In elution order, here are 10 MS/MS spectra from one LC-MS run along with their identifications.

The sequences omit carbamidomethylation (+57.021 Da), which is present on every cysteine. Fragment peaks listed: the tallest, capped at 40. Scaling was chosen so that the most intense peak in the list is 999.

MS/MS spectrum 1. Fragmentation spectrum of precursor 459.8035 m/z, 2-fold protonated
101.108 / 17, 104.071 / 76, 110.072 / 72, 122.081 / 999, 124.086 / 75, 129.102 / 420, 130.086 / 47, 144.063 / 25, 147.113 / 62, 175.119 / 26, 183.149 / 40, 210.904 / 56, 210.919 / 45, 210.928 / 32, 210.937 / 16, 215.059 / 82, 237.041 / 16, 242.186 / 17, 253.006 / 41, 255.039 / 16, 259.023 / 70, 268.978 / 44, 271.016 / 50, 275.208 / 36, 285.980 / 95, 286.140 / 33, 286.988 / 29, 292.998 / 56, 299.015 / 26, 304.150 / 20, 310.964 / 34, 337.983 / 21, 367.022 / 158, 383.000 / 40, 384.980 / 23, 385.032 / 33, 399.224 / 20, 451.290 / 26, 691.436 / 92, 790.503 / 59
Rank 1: KVTTTLKK
Certainty: 90%
Competing matches: none found
Assigned peaks:
a1: 101.108
y1-18: 129.102
y1-17: 130.086
y1: 147.113
y2: 275.208
precursor-17^2: 451.290
y6: 691.436
y7: 790.503

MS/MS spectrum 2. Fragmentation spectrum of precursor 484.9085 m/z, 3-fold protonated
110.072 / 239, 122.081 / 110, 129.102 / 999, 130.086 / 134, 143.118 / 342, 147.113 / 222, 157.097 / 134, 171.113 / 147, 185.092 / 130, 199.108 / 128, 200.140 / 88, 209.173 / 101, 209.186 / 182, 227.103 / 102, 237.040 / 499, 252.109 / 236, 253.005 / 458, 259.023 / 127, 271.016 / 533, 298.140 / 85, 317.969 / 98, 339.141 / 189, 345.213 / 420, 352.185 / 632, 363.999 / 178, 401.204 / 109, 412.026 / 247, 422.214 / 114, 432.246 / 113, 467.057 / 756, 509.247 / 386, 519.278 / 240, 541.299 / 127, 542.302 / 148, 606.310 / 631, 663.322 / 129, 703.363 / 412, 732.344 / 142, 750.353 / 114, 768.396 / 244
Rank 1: AVNHSPGSPSSSPTK
Certainty: 99%
Competing matches: none found
Assigned peaks:
H immonium: 110.072
y1-18: 129.102
y1-17: 130.086
a2: 143.118
y1: 147.113
int(SP-28): 157.097
b2: 171.113
int(SP): 185.092
int(PT): 199.108
int(NH): 252.109
int(NHS): 339.141
y3: 345.213
y7^2: 352.185
b4: 422.214
y4: 432.246
b5: 509.247
y5: 519.278
b7: 663.322
y7: 703.363
b8-18: 732.344
b8: 750.353

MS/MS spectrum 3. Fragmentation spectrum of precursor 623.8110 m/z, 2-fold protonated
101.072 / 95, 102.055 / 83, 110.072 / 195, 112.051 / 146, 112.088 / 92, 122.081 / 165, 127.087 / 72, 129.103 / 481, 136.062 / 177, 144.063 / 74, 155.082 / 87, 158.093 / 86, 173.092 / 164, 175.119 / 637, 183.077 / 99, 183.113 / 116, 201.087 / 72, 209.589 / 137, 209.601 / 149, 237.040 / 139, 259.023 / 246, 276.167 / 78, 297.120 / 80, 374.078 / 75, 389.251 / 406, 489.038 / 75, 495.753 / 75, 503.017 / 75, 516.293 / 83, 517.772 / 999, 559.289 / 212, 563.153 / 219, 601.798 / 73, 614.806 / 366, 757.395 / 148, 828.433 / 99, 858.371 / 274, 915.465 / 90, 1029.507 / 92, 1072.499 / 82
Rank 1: EANSANRDLTR
Certainty: 99%
Competing matches: none found
Assigned peaks:
a1: 102.055
R-17 immonium: 112.088
y1-17: 158.093
a2: 173.092
y1: 175.119
b2-18: 183.077
b2: 201.087
y2: 276.167
b3-18: 297.120
y3: 389.251
y10^2: 559.289
precursor-18^2: 614.806
y6-17: 757.395
y7-17: 828.433
b8: 858.371
y8-17: 915.465
y9-17: 1029.507
b10: 1072.499

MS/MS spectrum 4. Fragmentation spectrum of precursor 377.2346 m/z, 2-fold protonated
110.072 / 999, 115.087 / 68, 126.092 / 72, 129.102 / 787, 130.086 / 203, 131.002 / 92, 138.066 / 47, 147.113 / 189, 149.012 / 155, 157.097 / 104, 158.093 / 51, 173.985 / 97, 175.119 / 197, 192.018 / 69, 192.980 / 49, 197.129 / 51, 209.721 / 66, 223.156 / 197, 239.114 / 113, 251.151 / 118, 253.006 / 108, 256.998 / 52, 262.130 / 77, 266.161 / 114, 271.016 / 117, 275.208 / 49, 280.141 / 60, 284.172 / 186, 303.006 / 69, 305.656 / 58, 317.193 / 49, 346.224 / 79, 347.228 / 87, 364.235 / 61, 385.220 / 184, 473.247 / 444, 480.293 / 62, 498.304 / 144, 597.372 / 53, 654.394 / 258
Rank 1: VGVITHK
Certainty: 99%
Competing matches: none found
Assigned peaks:
H immonium: 110.072
a2: 129.102
y1-17: 130.086
y1: 147.113
b2: 157.097
int(TH): 239.114
y2-18: 266.161
y2: 284.172
y3: 385.220
y4-18: 480.293
y4: 498.304
y5: 597.372
y6: 654.394

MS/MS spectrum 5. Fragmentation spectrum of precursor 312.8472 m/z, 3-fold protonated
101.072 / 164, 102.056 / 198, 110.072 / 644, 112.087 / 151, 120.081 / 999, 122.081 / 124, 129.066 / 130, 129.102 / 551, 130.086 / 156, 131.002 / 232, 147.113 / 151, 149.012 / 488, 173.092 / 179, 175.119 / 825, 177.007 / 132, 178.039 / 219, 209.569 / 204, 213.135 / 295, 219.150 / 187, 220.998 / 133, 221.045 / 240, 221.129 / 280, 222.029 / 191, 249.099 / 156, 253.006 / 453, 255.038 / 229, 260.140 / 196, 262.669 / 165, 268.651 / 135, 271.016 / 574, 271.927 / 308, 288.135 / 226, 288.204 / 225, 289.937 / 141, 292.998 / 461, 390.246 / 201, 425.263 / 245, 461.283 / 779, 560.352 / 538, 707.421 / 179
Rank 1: AGTFVASKR
Certainty: 99%
Competing matches: none found
Assigned peaks:
a2: 101.072
R-17 immonium: 112.087
F immonium: 120.081
b2: 129.066
y1: 175.119
y3: 390.246
y4: 461.283
y5: 560.352
y6: 707.421

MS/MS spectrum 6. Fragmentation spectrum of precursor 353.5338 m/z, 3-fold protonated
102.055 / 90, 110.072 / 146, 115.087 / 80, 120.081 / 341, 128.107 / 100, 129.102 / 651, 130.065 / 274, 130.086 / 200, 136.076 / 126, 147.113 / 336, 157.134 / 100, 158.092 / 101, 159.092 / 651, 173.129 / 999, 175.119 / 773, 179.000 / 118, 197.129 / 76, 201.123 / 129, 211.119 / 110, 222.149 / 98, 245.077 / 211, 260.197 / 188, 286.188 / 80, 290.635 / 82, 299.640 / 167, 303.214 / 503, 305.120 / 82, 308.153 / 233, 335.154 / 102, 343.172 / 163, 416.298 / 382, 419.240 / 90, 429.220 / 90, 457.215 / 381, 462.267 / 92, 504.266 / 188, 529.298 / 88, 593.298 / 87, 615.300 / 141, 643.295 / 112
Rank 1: ARDNWLKR
Certainty: 99%
Competing matches: none found
Assigned peaks:
y1-17: 158.092
W immonium: 159.092
y1: 175.119
b2-17: 211.119
y2-17: 286.188
y2: 303.214
b3: 343.172
y3: 416.298
a4: 429.220
b4: 457.215
a5: 615.300
b5: 643.295

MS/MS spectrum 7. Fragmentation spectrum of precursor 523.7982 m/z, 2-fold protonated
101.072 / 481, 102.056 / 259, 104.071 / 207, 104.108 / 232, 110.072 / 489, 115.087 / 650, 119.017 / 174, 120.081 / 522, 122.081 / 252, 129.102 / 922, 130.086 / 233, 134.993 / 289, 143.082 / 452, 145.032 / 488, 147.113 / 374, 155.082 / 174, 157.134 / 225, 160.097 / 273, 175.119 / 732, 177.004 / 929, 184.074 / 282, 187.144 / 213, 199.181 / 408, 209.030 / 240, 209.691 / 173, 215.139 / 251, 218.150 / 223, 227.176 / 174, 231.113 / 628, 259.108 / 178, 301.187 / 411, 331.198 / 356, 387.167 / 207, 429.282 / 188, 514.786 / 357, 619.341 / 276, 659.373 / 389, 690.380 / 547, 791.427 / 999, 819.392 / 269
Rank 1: AAITANSSLAK
Certainty: 99%
Competing matches: none found
Assigned peaks:
a2: 115.087
y1-18: 129.102
y1-17: 130.086
b2: 143.082
y1: 147.113
y2: 218.150
precursor-18^2: 514.786
y6: 619.341
y7: 690.380
y8: 791.427

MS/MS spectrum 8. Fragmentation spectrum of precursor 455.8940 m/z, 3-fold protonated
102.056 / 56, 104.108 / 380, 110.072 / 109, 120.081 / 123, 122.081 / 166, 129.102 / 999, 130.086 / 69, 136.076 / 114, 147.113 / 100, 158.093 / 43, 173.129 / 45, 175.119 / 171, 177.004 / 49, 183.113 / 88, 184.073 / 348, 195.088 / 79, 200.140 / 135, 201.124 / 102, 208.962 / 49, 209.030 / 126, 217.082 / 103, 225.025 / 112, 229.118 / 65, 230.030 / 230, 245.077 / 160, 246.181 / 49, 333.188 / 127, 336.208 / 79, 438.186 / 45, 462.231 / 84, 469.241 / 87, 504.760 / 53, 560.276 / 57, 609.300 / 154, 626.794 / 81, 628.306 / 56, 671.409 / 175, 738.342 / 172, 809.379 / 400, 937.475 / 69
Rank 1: IDEAKAEFESAR
Certainty: 99%
Competing matches: none found
Assigned peaks:
E immonium: 102.056
F immonium: 120.081
y1-17: 158.093
y1: 175.119
a2: 201.124
b2: 229.118
y3: 333.188
y4: 462.231
y8^2: 469.241
y9^2: 504.760
y10-18^2: 560.276
y5: 609.300
y11^2: 626.794
y6: 738.342
y7: 809.379
y8: 937.475

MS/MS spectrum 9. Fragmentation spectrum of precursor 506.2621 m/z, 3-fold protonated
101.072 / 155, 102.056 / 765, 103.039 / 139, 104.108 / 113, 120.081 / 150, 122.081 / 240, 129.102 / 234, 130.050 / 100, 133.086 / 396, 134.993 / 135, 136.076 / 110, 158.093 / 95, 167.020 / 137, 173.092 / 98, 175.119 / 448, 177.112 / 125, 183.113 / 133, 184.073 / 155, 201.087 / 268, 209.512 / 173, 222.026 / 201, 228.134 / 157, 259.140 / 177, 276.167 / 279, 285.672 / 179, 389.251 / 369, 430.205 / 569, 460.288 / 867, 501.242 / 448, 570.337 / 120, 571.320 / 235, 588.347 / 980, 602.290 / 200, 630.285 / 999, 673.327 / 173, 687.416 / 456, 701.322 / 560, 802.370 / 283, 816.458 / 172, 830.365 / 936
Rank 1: RASDAEAEVQALTR
Certainty: 99%
Competing matches: none found
Assigned peaks:
Q immonium: 101.072
E immonium: 102.056
b3^2: 158.093
int(AE-28): 173.092
y1: 175.119
int(AE): 201.087
int(VQ): 228.134
y2-17: 259.140
y2: 276.167
y5-18^2: 285.672
y3: 389.251
b4: 430.205
y4: 460.288
b5: 501.242
y5-18: 570.337
y5-17: 571.320
y5: 588.347
a6: 602.290
b6: 630.285
a7: 673.327
y6: 687.416
b7: 701.322
a8: 802.370
y7: 816.458
b8: 830.365

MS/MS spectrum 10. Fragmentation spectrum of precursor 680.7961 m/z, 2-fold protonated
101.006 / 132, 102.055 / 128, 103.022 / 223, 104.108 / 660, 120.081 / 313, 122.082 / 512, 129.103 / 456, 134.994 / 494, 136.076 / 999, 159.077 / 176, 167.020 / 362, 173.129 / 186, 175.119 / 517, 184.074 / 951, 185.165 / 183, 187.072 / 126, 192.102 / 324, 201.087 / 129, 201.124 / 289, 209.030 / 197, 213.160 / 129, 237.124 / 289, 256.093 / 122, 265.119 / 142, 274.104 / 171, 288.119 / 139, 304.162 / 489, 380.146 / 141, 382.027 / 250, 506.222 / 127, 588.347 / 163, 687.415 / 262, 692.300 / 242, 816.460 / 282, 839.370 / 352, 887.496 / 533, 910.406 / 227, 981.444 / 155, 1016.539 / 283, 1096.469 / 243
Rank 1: YTDAAFWSDER
Certainty: 99%
Competing matches: none found
Assigned peaks:
E immonium: 102.055
F immonium: 120.081
Y immonium: 136.076
y1: 175.119
a2: 237.124
b2: 265.119
int(TDA): 288.119
y2: 304.162
b3: 380.146
y4: 506.222
y5: 692.300
y6: 839.370
y7: 910.406
y8: 981.444
y9: 1096.469

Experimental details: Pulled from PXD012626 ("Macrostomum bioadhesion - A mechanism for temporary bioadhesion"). Organism: Macrostomum lignano. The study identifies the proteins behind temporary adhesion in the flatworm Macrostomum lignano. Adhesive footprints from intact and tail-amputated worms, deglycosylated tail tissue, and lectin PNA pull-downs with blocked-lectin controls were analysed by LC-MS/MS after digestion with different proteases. The peptides come from proteins digested with trypsin. MS/MS on Q Exactive, fragmentation by HCD.